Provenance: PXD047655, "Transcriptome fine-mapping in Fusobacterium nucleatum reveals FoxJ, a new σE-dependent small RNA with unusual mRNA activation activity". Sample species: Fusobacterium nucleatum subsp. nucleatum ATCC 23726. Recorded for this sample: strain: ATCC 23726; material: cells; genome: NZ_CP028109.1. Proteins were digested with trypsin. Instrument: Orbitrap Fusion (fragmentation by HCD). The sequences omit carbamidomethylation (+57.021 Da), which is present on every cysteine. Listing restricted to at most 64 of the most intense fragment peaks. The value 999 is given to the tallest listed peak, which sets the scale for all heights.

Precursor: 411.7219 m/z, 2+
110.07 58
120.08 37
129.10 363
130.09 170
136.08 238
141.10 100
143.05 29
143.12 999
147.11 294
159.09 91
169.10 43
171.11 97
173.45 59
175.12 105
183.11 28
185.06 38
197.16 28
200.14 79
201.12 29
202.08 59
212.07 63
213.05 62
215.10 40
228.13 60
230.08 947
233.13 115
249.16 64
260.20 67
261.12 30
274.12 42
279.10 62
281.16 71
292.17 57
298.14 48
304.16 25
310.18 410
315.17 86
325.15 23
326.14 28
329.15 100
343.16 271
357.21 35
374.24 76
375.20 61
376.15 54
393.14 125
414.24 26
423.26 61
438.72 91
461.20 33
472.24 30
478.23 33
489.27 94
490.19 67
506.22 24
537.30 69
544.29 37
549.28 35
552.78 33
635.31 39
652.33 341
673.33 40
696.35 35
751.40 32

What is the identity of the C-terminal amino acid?
Lysine (K)

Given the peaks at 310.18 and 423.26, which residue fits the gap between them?
The gap amounts to 113.08; the matching residue is leucine or isoleucine (L/I) at residue mass 113.08.

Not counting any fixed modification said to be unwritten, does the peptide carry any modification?
No.

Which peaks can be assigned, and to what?
147.11 [y1 +K] | 310.18 [y2 +Y] | 423.26 [y3 +L] | 537.30 [y4 +N] | 652.33 [y5 +D] | 751.40 [y6 +V] | 171.11 [b2 +AV] | 129.10 [y1-H2O] | 130.09 [y1-NH3] | 292.17 [y2-H2O] | 635.31 [y5-NH3] | 143.12 [a2] | 329.15 [internal VDN] | 343.16 [internal DNL] | 506.22 [internal DNLY] | 136.08 [imm(Y)]

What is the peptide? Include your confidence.
AVDNLYK
Confidence: 99%
Next best: -

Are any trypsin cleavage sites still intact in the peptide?
No, none.